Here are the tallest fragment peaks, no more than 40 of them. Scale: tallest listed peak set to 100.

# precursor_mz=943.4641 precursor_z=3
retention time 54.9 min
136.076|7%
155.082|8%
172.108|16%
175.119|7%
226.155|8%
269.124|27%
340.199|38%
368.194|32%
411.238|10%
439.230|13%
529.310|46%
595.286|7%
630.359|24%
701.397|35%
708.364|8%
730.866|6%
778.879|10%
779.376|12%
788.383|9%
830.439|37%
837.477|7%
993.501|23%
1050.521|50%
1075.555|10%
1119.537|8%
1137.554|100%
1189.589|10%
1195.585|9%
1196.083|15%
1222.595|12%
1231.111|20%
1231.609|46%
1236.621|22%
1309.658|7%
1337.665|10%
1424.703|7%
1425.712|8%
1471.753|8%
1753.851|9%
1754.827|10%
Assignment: GGPGVAADLSHINTNSTVSGYEATPSGLR
ID confidence: 0.99
Calculated mass: 2827.3737 Da | Error: -1.1 ppm | Intensity explained: 86% | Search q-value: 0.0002 | Taxon: Aspergillus oryzae | Order taken from the database: G1-G4, A7-I12, T14-N15, P25-L28
Peaks accounted for:
* 1137.554 = y11+
* 1050.521 = y10+
* 529.310 = y5+
* 1231.609 = y24++ isotope
* 340.199 = a5+
* 830.439 = y8+
* 701.397 = y7+
* 368.194 = b5+
* 269.124 = b4+
* 630.359 = y6+
* 993.501 = y9+
* 1236.621 = y12+
* 1231.111 = y24++
* 1196.083 = y23++ isotope
* 439.230 = b6+
* 1222.595 = y24-NH3++
* 411.238 = a6+
* 1189.589 = b13+
* 1075.555 = b12+
* 1337.665 = y13+
* 1753.851 = y17+
* 1195.585 = y23++
* 155.082 = internal GP
* 1425.712 = y14+ isotope
* 1119.537 = y11-H2O+
* 1424.703 = y14+
* 175.119 = y1+
* 136.076 = imm. Y

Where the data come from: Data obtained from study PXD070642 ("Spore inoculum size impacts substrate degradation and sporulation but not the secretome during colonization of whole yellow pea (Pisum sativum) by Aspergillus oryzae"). The study covers Lathyrus oleraceus and Aspergillus oryzae RIB40. Sample details: material: aqueous extract of colonized pea; time: 7 days; medium: whole yellow pea (solid-state fermentation). Digestion enzyme: trypsin. Instrument for these spectra: Orbitrap Exploris 480.